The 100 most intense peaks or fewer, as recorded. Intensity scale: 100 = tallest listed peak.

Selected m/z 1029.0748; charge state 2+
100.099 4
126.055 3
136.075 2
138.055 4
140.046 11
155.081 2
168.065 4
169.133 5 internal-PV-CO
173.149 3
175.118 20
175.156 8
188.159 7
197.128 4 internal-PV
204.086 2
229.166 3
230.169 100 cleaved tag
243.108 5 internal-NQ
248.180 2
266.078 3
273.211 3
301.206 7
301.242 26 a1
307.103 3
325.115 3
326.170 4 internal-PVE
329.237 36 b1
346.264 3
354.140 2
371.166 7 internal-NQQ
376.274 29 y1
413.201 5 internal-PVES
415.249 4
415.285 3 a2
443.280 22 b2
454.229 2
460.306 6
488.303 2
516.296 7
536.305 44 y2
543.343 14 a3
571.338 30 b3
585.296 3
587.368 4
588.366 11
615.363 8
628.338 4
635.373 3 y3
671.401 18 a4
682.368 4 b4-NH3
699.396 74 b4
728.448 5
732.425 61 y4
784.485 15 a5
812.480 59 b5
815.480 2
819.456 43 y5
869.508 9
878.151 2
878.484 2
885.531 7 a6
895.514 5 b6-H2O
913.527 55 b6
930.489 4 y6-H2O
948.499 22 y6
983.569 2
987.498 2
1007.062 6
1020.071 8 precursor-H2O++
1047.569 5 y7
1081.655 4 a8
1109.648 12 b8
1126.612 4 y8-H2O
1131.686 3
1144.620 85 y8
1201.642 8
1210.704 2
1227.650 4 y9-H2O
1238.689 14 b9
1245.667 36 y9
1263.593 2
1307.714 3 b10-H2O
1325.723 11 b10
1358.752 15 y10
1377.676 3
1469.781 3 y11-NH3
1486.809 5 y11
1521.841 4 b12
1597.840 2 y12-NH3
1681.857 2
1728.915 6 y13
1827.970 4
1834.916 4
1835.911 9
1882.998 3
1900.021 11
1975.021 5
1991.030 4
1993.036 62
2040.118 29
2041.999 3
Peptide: (+229.16)-VNQQITPVESPVC(+57.02)K(+229.16)
Probability: 99%
Chemical formula: C84[13C]8H155N21[15N]2O27S
Calculated mass: 2056.1393 Da
Intensity explained: 73%
Backbone bonds with an ion: 13 of 13
From protein: Uncharacterized protein (NEMVEDRAFT_v1g238805, A7RJU3)
Precursor neutral mass: 2056.135 Da
Order taken from the database: none

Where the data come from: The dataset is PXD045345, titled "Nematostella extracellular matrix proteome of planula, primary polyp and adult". Organism(s): Nematostella vectensis. Recorded for this sample: material: decellularized mesoglea (extracellular matrix). Enzymatic digestion was performed using trypsin. Analysis was carried out on Q Exactive.